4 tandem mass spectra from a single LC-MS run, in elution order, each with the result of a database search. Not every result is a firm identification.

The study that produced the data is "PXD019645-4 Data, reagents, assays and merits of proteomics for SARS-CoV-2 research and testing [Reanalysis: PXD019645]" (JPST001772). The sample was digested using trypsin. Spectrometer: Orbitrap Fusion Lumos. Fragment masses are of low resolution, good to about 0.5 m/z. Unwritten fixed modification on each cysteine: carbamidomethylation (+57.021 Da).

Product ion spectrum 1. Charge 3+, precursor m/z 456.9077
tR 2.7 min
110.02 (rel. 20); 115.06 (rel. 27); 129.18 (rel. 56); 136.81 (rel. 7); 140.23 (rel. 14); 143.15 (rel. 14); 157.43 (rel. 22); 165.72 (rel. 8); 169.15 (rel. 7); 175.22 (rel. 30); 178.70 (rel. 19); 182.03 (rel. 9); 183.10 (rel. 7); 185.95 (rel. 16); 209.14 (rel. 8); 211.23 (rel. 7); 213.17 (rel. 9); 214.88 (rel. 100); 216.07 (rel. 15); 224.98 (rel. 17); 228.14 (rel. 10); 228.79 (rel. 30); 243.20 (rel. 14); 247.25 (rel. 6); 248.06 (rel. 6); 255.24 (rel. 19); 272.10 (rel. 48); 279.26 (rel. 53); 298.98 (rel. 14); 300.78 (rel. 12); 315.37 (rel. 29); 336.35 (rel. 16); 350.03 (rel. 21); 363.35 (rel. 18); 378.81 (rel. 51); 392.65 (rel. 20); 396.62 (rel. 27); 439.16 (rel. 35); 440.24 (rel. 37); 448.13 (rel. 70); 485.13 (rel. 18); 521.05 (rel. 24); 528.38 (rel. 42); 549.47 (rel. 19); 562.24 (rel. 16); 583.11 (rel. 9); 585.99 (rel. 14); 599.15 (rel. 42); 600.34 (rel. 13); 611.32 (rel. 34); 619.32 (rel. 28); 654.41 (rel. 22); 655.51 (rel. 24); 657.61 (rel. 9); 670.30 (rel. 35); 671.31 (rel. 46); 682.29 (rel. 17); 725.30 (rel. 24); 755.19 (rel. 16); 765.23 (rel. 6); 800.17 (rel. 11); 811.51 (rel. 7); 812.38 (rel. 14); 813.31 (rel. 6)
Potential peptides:
1) RRDEAAAAAGAGPR, 99%
Formula: C54H93N23O19
Monoisotopic mass: 1367.7018 Da
Observed mass: 1367.701 Da
Interpreted peaks: 214.88: b3++, 129.18: a1+, 279.26: b4++, 272.10: y2+, 528.38: y6+, 599.15: y7+, 439.16: y5-H2O+, 670.30: y8+, 175.22: y1+, 521.05: b11++, 549.47: b12++, 485.13: b10++, 682.29: b6-NH3+, 812.38: y10+, 600.34: y7+ isotope, 136.81: y2++, 813.31: y10+ isotope

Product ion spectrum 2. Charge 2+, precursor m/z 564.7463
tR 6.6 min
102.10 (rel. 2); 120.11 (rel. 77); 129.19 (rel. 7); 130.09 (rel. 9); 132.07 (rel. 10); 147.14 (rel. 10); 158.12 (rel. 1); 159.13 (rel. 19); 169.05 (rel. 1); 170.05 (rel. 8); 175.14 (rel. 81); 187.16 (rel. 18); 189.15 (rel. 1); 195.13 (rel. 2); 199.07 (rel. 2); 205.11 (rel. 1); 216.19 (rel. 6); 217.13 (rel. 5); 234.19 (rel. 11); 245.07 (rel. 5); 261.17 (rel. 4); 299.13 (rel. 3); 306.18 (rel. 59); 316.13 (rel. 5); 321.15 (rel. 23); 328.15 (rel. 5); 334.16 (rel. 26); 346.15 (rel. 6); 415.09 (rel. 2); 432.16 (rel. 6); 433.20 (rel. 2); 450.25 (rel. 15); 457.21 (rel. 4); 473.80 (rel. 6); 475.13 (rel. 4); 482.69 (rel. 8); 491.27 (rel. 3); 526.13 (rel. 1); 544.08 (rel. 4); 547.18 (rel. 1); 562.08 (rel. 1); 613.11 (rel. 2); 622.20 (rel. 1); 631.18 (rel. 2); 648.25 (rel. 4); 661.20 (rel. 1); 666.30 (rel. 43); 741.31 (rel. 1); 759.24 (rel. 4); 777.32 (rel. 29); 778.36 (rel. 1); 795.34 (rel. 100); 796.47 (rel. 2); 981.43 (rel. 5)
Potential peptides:
1) FWETDESSK, 99%
Formula: C50H69N11O19
Monoisotopic mass: 1127.4771 Da
Observed mass: 1127.478 Da
Interpreted peaks: 795.34: y7+, 306.18: a2+, 666.30: y6+, 777.32: y7-H2O+, 334.16: b2+, 321.15: y3+, 159.13: Imm-W, 450.25: y4+, 234.19: y2+, 147.14: y1+, 130.09: y1-NH3+, 129.19: y1-H2O+, 216.19: y2-H2O+, 432.16: y4-H2O+, 981.43: y8+, 316.13: b2-H2O+, 648.25: y6-H2O+, 491.27: y8++, 796.47: y7+ isotope

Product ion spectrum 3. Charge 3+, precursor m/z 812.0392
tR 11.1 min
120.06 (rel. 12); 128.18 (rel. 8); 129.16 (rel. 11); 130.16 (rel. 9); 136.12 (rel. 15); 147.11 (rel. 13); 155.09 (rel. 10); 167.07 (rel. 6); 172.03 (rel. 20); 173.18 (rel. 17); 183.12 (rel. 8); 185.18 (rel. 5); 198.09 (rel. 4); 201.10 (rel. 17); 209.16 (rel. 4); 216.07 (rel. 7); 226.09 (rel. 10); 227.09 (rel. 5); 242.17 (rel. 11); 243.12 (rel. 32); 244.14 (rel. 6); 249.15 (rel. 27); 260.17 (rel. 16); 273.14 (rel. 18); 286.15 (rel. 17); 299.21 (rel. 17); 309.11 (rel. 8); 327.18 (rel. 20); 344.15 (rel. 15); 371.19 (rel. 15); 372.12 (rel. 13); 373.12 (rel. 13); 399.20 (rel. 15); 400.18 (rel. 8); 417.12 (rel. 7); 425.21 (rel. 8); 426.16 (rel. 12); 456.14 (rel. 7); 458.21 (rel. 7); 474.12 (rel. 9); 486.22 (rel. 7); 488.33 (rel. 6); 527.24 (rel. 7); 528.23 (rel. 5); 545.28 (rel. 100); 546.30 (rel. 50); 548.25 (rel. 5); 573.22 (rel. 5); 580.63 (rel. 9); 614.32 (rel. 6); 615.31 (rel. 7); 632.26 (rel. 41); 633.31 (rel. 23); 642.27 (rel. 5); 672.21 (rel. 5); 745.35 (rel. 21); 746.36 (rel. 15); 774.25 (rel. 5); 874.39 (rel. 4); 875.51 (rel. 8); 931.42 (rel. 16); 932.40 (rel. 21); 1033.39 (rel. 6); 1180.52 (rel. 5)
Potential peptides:
1) QLEDERNSLQEQLDEEMEAK, 50%
2) something else, 50%
Observed mass: 2433.096 Da
Interpreted peaks: 201.10: y2-NH3+, 371.19: b3+, 147.11: y1+, 426.16: y7++, 129.16: y1-H2O+, 242.17: b2+, 486.22: b4+, 458.21: a4+, 615.31: b5+

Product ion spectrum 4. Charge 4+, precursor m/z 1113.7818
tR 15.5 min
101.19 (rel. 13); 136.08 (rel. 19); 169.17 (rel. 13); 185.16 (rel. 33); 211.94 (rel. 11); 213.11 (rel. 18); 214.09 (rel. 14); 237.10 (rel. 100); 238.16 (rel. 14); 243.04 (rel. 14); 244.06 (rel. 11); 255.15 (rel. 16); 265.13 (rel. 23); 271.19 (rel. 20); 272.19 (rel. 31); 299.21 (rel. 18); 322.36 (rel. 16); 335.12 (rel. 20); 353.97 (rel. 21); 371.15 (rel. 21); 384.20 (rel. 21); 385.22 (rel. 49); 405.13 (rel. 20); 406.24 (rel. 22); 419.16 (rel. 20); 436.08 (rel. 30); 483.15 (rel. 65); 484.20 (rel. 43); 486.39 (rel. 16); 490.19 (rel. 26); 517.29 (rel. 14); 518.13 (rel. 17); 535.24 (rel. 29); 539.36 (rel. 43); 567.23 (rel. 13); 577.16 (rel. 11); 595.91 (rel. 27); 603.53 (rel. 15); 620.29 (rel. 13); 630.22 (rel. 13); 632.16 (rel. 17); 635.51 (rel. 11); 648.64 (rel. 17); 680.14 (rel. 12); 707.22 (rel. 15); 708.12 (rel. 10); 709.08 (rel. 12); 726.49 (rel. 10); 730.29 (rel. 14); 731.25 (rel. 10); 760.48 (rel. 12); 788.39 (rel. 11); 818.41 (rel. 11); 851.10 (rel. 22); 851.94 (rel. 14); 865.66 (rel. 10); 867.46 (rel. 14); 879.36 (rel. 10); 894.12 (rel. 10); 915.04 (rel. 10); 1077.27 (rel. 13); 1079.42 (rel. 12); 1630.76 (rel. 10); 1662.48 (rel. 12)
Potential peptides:
1) TYGNVLVLDGVIQCTERDEFSYQEM(ox)IANLPLCSHPNPR, 90%
Formula: C192H299N53O63S3
Monoisotopic mass: 4451.0984 Da
Observed mass: 4451.098 Da
Interpreted peaks: 237.10: a2+, 483.15: y4+, 539.36: y9++, 272.19: y2+, 436.08: b4+, 535.24: b5+, 595.91: y10++, 265.13: b2+, 419.16: b4-NH3+, 136.08: Imm-Y, 518.13: b5-NH3+, 255.15: y2-NH3+, 707.22: y6+, 730.29: b7-NH3+, 517.29: b5-H2O+, 867.46: y7+, 620.29: y5+, 818.41: y14++